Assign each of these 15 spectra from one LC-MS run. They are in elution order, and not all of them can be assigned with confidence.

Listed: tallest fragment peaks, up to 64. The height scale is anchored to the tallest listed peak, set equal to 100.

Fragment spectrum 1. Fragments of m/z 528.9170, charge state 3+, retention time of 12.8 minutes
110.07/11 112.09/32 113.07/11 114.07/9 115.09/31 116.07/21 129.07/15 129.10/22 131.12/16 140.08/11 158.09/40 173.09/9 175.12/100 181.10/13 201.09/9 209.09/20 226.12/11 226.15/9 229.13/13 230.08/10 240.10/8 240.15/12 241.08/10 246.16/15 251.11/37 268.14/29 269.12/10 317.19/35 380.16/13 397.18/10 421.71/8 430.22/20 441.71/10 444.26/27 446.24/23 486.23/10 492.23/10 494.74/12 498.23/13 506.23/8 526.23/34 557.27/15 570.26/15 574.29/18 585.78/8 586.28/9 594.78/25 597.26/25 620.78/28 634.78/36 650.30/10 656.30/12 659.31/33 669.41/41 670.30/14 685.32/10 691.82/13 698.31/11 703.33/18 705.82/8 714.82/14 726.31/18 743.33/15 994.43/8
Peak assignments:
* 112.09 = imm(R-NH3)
* 158.09 = y1-NH3
* 173.09 = int(EA-CO)
* 175.12 = y1
* 201.09 = int(EA)
* 229.13 = y2-NH3
* 240.15 = a2
* 246.16 = y2
* 251.11 = b2-NH3
* 268.14 = b2
* 317.19 = y3
* 380.16 = b3-NH3
* 397.18 = b3
* 421.71 = y7-NH3^2
* 430.22 = y7^2
* 441.71 = b7^2
* 446.24 = y4
* 486.23 = y8-NH3^2
* 494.74 = y8^2
* 498.23 = a4
* 506.23 = b8^2
* 526.23 = b4
* 557.27 = y5-NH3
* 570.26 = b9^2
* 574.29 = y5
* 585.78 = y10-H2O^2
* 586.28 = y10-NH3^2
* 594.78 = y10^2
* 597.26 = b5
* 634.78 = b10^2
* 650.30 = y11-H2O^2
* 659.31 = y11^2
* 670.30 = b11^2
* 685.32 = y6-H2O
* 698.31 = a6
* 703.33 = y6
* 705.82 = b12^2
* 726.31 = b6
Top hit: E(-h2o)REEAEREQEAAR
How sure: likely, 75%
Lower-ranked matches: ERE(-h2o)EAEREQEAAR - long shot, 10%

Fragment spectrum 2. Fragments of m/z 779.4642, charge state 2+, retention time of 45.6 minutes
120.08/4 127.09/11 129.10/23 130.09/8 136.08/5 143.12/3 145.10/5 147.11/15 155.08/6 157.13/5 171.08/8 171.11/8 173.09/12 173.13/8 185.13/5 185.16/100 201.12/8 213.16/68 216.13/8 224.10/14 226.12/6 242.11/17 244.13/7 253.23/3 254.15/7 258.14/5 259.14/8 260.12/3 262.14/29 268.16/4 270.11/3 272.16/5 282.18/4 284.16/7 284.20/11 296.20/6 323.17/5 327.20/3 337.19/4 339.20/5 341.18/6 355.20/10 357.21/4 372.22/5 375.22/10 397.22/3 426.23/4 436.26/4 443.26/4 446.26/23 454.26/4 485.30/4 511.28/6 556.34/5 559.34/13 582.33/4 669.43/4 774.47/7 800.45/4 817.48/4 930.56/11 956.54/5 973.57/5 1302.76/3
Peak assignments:
* 129.10 = y1-H2O
* 130.09 = y1-NH3
* 143.12 = int(VA-CO)
* 145.10 = int(AT-CO)
* 147.11 = y1
* 155.08 = int(AT-H2O)
* 157.13 = int(IA-CO)
* 171.11 = int(VA)
* 173.09 = int(AT)
* 173.13 = int(SL-CO)
* 185.13 = int(IA)
* 185.16 = a2
* 201.12 = int(SL)
* 213.16 = b2
* 242.11 = int(ATS-H2O)
* 244.13 = y2-H2O
* 254.15 = int(VAT-H2O)
* 258.14 = int(SLG)
* 259.14 = int(SK(carb))
* 260.12 = int(ATS)
* 262.14 = y2
* 272.16 = int(VAT)
* 284.20 = b3
* 357.21 = y3-H2O
* 372.22 = int(SK(carb)I)
* 375.22 = y3
* 443.26 = int(SK(carb)IA)
* 446.26 = y4
* 454.26 = b5-H2O
* 559.34 = y5
* 800.45 = y7-NH3
* 817.48 = y7
* 956.54 = y9-NH3
* 973.57 = y9
Top hit: IVATSLGVSK(carb)IAIDK
How sure: very likely, 85%
Lower-ranked matches: n/a
Molecular formula: C69H124N18O22 | Explained intensity: 72%

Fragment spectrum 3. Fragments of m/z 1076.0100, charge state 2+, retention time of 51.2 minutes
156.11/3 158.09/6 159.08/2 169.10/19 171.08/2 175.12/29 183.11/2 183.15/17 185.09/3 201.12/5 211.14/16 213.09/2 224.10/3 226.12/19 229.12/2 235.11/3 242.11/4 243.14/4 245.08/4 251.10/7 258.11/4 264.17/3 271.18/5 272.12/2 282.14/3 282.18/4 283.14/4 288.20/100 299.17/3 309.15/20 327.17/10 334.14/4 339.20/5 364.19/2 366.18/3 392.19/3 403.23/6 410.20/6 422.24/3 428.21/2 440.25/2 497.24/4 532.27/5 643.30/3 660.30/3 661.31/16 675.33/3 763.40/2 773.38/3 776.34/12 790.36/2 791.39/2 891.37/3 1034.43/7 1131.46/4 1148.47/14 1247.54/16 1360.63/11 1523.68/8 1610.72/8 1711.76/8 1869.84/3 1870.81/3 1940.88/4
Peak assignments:
* 158.09 = y1-NH3
* 175.12 = y1
* 183.15 = a2
* 211.14 = b2
* 264.17 = b3-H2O
* 282.18 = b3
* 339.20 = b4
* 1869.84 = y16
* 1940.88 = y17
Top hit: LPAGSIAYFANRDDNEEP(ox)R
How sure: long shot, 35%
Lower-ranked matches: n/a

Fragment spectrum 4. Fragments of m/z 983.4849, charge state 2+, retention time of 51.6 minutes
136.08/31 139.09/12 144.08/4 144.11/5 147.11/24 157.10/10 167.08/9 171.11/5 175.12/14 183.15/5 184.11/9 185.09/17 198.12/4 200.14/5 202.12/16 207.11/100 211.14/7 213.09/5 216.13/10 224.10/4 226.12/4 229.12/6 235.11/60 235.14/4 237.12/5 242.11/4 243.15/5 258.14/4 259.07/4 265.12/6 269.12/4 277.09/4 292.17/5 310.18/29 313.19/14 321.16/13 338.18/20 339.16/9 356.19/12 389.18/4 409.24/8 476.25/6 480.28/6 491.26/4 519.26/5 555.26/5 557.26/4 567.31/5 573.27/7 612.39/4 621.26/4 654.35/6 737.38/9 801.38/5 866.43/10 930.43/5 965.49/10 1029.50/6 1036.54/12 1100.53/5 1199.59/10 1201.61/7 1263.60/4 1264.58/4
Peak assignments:
* 136.08 = imm(Y)
* 147.11 = y1
* 157.10 = int(PS-CO)
* 167.08 = int(PS-H2O)
* 171.11 = int(AV)
* 183.15 = int(LP-CO)
* 185.09 = int(PS)
* 207.11 = a2
* 211.14 = int(LP)
* 229.12 = int(VE)
* 235.11 = b2
* 258.14 = int(SAV)
* 259.07 = int(EM(ox)-H2O)
* 277.09 = int(EM(ox))
* 292.17 = y2-H2O
* 310.18 = y2
* 338.18 = int(PSK(carb)-H2O)
* 356.19 = int(PSK(carb))
* 409.24 = y3
* 480.28 = y4
* 519.26 = int(PSK(carb)Y)
* 567.31 = y5
* 654.35 = y6
* 737.38 = y7-CH4SO
* 801.38 = y7
* 866.43 = y8-CH4SO
* 930.43 = y8
* 965.49 = y9-CH4SO
* 1029.50 = y9
* 1036.54 = b9
* 1100.53 = y10
* 1199.59 = y11-CH4SO
* 1263.60 = y11
Top hit: SFLPSK(carb)YAVEM(ox)SSAVYK
How sure: very likely, 85%
Lower-ranked matches: n/a
Molecular formula: C89H136N20O28S | Explained intensity: 69%

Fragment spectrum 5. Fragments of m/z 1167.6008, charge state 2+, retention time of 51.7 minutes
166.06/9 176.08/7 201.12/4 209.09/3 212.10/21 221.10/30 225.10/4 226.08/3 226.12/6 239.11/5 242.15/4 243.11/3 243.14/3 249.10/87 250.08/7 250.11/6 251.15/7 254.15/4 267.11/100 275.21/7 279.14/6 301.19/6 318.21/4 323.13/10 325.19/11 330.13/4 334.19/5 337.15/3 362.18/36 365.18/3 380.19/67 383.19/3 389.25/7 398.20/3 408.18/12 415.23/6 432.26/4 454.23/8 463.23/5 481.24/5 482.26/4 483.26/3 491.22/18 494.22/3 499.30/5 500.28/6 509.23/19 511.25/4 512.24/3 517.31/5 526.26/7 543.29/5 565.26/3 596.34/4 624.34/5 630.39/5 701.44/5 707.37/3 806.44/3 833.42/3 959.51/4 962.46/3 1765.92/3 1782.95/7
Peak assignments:
* 201.12 = int(TV)
* 239.11 = a2
* 242.15 = int(IQ)
* 243.11 = int(QN)
* 243.14 = int(NK)
* 249.10 = b2-H2O
* 251.15 = int(HL)
* 267.11 = b2
* 275.21 = y2
* 330.13 = int(EEA)
* 362.18 = b3-H2O
* 380.19 = b3
* 389.25 = y3
* 481.24 = a4
* 491.22 = b4-H2O
* 499.30 = y4-H2O
* 500.28 = y4-NH3
* 509.23 = b4
* 517.31 = y4
* 630.39 = y5
* 701.44 = y6
* 959.51 = y8
Top hit: EHLEHNLEGLTVEEAIQNKK picked at isotope +3
How sure: toss-up, 60%
Lower-ranked matches: EHLEHN(deam)LEGLTVEEAIQNKK picked at isotope +2 - long shot, 30%

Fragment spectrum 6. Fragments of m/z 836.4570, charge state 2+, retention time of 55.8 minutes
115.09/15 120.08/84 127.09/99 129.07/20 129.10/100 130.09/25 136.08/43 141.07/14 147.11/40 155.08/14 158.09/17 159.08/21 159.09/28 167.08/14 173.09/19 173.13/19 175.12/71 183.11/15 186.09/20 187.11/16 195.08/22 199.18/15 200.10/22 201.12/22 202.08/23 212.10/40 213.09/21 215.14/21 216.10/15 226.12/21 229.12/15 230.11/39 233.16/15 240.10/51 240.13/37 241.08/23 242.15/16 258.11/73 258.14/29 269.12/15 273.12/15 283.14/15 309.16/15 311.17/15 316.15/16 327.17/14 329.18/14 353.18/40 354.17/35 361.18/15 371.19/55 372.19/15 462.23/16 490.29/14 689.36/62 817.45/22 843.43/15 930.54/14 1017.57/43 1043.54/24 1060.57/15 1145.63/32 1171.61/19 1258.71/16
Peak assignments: no assignments
Top hit: unknown

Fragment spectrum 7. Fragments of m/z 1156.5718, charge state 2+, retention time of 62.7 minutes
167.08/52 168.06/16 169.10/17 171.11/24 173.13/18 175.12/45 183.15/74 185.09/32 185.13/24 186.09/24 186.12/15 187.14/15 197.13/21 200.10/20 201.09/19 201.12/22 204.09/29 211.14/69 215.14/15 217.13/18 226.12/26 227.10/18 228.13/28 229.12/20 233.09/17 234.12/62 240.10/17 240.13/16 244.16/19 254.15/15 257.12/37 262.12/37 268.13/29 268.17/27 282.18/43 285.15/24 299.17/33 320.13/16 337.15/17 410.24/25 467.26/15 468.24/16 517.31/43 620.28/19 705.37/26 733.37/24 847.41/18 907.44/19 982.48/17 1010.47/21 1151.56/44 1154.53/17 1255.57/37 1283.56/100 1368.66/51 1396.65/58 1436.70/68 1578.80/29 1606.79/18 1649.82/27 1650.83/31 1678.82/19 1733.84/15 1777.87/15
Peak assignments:
* 320.13 = y3-NH3
* 337.15 = y3
* 620.28 = b5
* 705.37 = a6
* 733.37 = b6
* 847.41 = b7
* 982.48 = a8
* 1010.47 = b8
* 1154.53 = b10
* 1255.57 = a11
* 1283.56 = b11
* 1396.65 = b12
* 1578.80 = a14
* 1606.79 = b14
Top hit: R(me)STC(cam)TINYGSELPLAQGINFG
How sure: long shot, 35%
Lower-ranked matches: n/a

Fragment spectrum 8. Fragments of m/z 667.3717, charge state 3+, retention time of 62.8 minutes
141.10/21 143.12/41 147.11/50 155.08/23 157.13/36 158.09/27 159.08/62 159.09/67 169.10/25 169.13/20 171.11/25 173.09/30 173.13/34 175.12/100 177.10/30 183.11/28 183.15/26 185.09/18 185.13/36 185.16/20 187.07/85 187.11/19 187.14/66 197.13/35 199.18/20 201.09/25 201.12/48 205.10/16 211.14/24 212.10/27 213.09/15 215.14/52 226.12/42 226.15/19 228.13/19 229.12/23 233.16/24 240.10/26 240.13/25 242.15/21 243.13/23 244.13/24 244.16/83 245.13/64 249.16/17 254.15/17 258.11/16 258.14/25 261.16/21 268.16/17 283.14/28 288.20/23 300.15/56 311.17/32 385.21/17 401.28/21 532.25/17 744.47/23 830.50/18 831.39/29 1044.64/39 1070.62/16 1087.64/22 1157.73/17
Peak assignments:
* 147.11 = y1
* 226.15 = y2-H2O
* 244.16 = y2
* 385.21 = b3
* 532.25 = b4
* 831.39 = b7
Top hit: RIDM(ox)IEGLEQIAGLSIPK picked at isotope +1
How sure: long shot, 25%
Lower-ranked matches: n/a

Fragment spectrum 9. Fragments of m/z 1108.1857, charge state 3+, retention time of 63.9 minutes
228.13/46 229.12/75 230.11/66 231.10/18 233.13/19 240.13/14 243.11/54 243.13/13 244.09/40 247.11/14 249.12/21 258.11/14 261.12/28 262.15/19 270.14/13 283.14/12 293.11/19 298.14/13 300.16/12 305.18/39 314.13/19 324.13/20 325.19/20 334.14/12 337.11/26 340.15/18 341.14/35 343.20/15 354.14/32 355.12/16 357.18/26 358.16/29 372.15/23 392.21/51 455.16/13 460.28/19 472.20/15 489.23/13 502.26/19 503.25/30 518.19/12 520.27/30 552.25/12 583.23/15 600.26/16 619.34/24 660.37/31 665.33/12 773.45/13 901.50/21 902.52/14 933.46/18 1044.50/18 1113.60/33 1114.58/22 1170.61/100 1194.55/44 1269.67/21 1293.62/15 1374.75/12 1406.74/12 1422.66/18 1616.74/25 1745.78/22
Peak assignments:
* 228.13 = b2
* 262.15 = y2
* 300.16 = int(LEG)
* 340.15 = b3-NH3
* 341.14 = int(PDQ)
* 357.18 = b3
* 460.28 = y4
* 660.37 = y6
* 773.45 = y7
* 901.50 = y8
* 1113.60 = y10
* 1170.61 = y11
* 1269.67 = y12
* 1293.62 = y24-H2O^2
Top hit: NLEGSTDGNTDENLM(ox)LTETVGPDQIAEVVSR picked at isotope +2
How sure: toss-up, 55%
Lower-ranked matches: NLEGSTDGN(deam)TDENLM(ox)LTETVGPDQIAEVVSR picked at isotope +1 - long shot, 15%; NLEGSTDGNTDEN(deam)LM(ox)LTETVGPDQIAEVVSR picked at isotope +1 - long shot, 15%; N(deam)LEGSTDGNTDENLM(ox)LTETVGPDQIAEVVSR picked at isotope +1 - long shot, 10%

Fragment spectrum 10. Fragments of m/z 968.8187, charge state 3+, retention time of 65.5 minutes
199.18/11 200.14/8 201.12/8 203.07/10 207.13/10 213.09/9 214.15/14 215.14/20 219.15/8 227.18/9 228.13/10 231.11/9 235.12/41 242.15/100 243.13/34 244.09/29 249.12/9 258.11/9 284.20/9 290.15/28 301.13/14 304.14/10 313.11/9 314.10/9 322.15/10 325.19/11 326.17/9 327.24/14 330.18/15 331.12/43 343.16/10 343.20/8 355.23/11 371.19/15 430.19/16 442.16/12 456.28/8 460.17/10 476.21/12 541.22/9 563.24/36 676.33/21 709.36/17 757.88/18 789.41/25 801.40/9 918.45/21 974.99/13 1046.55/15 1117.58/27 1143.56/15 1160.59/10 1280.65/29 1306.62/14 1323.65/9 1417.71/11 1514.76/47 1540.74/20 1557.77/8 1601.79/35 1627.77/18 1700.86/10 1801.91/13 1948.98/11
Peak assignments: no assignments
Top hit: none found

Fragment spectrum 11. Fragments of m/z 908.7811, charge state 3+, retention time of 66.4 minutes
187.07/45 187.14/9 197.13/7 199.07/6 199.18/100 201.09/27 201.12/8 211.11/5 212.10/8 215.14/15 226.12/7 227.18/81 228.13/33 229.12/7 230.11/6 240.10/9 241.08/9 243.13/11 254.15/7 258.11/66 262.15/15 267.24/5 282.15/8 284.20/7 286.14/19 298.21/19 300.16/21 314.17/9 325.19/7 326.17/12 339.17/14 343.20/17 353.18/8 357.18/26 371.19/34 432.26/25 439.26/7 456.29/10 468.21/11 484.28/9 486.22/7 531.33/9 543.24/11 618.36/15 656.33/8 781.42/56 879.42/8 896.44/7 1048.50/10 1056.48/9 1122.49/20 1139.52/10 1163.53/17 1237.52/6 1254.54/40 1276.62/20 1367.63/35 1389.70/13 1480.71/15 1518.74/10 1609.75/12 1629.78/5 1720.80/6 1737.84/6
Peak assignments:
* 199.18 = a2
* 227.18 = b2
* 228.13 = int(GIG)
* 240.10 = int(AEG-H2O)
* 258.11 = int(AEG)
* 262.15 = y2
* 282.15 = int(EGI-H2O)
* 286.14 = int(GEV)
* 298.21 = b3
* 300.16 = int(EGI)
* 314.17 = int(LAE)
* 339.17 = int(EVQ-H2O)
* 353.18 = int(QEI-H2O)
* 357.18 = int(EVQ)
* 371.19 = int(QEI)
* 432.26 = y4
* 484.28 = b5
* 486.22 = int(EVQE)
* 531.33 = y5
* 618.36 = y6
* 781.42 = y7
* 879.42 = y8-NH3
* 896.44 = y8
* 1056.48 = y9
Top hit: ILAEGIGEVQEIIDM(cam)C(cam)DYSVGLSR
How sure: long shot, 15%
Lower-ranked matches: ILAEGIGEVQEIID(cam)MC(cam)DYSVGLSR - long shot, 5%; ILAEGIGE(cam)VQEIIDMC(cam)DYSVGLSR - long shot, 5%; ILAEGIGEVQE(cam)IIDMC(cam)DYSVGLSR - long shot, 5%

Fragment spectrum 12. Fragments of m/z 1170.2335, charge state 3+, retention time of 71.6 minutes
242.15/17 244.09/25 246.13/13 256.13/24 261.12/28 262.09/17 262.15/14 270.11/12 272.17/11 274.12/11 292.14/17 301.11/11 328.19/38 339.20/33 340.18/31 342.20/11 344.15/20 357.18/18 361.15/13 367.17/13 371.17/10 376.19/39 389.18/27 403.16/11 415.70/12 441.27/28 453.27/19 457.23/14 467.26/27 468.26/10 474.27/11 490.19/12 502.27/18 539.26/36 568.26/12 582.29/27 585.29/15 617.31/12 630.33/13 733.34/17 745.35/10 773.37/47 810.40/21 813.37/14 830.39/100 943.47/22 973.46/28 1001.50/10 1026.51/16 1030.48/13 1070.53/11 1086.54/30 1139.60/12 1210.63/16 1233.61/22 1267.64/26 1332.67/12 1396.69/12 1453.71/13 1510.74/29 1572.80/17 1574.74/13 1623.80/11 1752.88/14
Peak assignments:
* 261.12 = b2
* 371.17 = b3-H2O
* 389.18 = b3
* 474.27 = a4
* 502.27 = b4
* 630.33 = b5
* 745.35 = b6
* 973.46 = b8
* 1086.54 = b9
* 1233.61 = b10
Top hit: YPQLQDLDLFVSC(cam)VEINEGALM(ox)LPHYNSRA
How sure: very likely, 90%
Lower-ranked matches: n/a
Molecular formula: C155H238N40O49S2 | Explained intensity: 16% | Termini: one end was not made by the enzyme

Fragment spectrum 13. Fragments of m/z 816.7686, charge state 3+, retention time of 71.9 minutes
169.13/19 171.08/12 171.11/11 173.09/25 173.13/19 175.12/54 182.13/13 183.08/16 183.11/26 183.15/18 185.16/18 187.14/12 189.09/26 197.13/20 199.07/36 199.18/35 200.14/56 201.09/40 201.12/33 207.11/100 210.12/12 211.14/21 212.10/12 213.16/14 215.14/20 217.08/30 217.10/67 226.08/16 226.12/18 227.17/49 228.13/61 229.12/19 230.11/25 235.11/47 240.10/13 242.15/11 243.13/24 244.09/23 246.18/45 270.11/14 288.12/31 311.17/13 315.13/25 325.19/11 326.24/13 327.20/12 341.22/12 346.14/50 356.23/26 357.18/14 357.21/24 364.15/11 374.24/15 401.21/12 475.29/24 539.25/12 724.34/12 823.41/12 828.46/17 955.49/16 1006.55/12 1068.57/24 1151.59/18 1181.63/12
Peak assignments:
* 207.11 = a2
* 217.10 = b2-H2O
* 235.11 = b2
* 246.18 = y2
* 270.11 = int(SEA-H2O)
* 288.12 = int(SEA)
* 315.13 = int(AEN)
* 341.22 = int(NLL)
* 346.14 = b3-H2O
* 356.23 = y3-H2O
* 357.18 = int(ENL)
* 357.21 = y3-NH3
* 364.15 = b3
* 374.24 = y3
* 475.29 = y4
* 1006.55 = y17^2
Top hit: FSEAENLLEIVRDDLNLTQVK picked at isotope +2
How sure: very likely, 90%
Lower-ranked matches: n/a
Molecular formula: C107H176N28O37 | Explained intensity: 33%

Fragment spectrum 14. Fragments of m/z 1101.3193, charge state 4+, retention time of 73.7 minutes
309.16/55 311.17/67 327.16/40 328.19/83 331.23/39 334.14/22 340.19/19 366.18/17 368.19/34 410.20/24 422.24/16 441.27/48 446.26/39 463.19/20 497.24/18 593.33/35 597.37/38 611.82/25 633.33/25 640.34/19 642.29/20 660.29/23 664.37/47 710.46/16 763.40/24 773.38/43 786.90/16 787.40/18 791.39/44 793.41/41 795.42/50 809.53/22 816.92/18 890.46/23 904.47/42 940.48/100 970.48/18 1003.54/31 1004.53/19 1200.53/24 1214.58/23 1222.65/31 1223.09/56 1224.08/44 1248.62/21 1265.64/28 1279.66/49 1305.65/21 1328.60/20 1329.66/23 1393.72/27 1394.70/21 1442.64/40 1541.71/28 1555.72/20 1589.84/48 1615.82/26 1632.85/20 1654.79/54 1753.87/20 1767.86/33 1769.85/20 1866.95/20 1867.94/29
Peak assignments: no assignments
Top hit: none found

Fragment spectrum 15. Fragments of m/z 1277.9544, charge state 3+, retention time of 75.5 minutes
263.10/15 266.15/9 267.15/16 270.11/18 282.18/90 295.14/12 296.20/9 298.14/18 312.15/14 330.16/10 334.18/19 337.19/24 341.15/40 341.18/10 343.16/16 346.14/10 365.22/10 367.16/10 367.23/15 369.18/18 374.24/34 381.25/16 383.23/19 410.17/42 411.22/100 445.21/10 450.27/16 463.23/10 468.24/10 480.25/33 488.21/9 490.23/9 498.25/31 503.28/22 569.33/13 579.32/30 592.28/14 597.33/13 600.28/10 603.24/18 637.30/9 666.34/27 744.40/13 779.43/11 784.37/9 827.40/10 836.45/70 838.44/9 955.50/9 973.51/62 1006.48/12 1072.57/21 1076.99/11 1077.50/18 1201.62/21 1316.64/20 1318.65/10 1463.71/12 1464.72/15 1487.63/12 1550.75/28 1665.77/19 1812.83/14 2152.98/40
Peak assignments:
* 282.18 = int(PAL)
* 296.20 = b3
* 312.15 = int(LES-H2O)
* 330.16 = int(LES)
* 334.18 = int(SVF)
* 341.15 = int(PNE)
* 343.16 = int(DLN)
* 367.23 = b4
* 374.24 = y4
* 381.25 = int(VPAL)
* 410.17 = int(FFD)
* 411.22 = int(PALE)
* 488.21 = int(PNEF)
* 498.25 = int(PALES)
* 503.28 = y5
* 603.24 = int(PNEFD)
* 666.34 = y6
* 779.43 = y7
* 836.45 = y8
* 955.50 = y9-H2O
* 973.51 = y9
* 1072.57 = y10
* 1076.99 = y19^2
* 1077.50 = y19^2 isotope
* 1201.62 = y11
* 1316.64 = y12
* 1463.71 = y13
* 1464.72 = y13 isotope
* 1550.75 = y14
* 1665.77 = y15
* 1812.83 = y16
* 2152.98 = y19
Top hit: VVPALESVFFDLNFTPNEFDSFDEVHGLYEGGIK
How sure: very likely, 90%
Lower-ranked matches: n/a
Molecular formula: C179H255N39O55 | Explained intensity: 67% | Termini: one end was not made by the enzyme

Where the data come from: Protein cleavage by trypsin. Fragmented by HCD.